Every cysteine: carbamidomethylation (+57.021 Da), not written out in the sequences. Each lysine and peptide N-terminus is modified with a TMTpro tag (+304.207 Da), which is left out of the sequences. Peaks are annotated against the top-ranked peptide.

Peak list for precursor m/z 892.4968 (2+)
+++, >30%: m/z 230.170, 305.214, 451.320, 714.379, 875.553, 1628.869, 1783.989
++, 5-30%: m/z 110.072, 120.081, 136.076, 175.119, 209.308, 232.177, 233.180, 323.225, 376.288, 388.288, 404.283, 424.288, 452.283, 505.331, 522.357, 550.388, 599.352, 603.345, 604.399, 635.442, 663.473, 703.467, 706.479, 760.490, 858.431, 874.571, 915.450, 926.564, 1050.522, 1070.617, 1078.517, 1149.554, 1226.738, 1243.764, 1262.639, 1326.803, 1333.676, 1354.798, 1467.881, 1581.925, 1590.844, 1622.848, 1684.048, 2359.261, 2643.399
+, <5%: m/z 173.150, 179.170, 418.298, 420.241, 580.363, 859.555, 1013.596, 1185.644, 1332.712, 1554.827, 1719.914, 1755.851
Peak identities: 451.320 y1, 1783.989 p, 305.214 whole tag, 714.379 b3, 522.357 y2, 1149.554 b8, 452.283 b1, 1070.617 y8, 1078.517 b7, 635.442 y3, 1262.639 b9, 120.081 immonium F, 706.479 y4, 424.288 a1, 505.331 y2-NH3, 1333.676 b10, 136.076 immonium Y, 915.450 b6, 599.352 b2, 926.564 y6, 1050.522 a7, 858.431 b5, 1332.712 y10, 1185.644 y9, 1013.596 y7
Top candidate: FFDGSGYALAK, 0.99
Mods: only the fixed ones | Chemical formula: C72[13C]14H128N14[15N]4O22 | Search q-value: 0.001 | Protein: Laminin subunit alpha-4 (LAMA4, A0A9F2R0Q6) | Protein's organism: Python bivittatus | Specificity: one end was not made by the enzyme | Order taken from the database: none

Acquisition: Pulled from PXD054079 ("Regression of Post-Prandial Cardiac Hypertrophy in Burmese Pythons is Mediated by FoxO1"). The specimen is from Python bivittatus. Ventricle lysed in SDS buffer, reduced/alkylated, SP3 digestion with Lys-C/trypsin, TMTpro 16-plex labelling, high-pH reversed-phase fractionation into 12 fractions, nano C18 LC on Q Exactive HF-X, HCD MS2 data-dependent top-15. Enzyme: trypsin. Acquisition was done on Q Exactive HF-X. Fragment peaks have been charge-reduced to 1+ wherever their charge could be determined.